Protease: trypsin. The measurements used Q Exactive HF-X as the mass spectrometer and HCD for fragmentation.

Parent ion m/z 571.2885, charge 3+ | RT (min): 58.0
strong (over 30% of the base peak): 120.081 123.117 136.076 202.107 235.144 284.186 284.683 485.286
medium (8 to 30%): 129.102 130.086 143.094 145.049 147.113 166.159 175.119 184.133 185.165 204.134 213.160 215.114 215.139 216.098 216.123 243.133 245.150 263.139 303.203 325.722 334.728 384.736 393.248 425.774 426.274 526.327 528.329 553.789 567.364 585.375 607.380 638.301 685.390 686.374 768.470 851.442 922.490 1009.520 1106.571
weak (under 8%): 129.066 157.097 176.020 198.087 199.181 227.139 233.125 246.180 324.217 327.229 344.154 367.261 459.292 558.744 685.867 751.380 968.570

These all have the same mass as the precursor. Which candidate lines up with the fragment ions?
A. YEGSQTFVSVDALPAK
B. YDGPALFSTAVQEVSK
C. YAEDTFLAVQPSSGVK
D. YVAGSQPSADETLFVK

YVAGSQPSADETLFVK (D). b and y ions that find a matching peak: 1 for A, 1 for B, 3 for C and 10 for D.

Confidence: confident
Explained peaks: 120.081 immonium F, 129.102 y1-H2O+, 130.086 y1-NH3+, 136.076 immonium Y, 147.113 y1+, 198.087 int AGS-H2O, 216.098 int AGS, 235.144 a2+, 246.180 y2+, 263.139 b2+, 344.154 int AGSQ, 393.248 y3+, 553.789 y10++, 607.380 y5+, 851.442 y7+, 922.490 y8+, 1009.520 y9+, 1106.571 y10+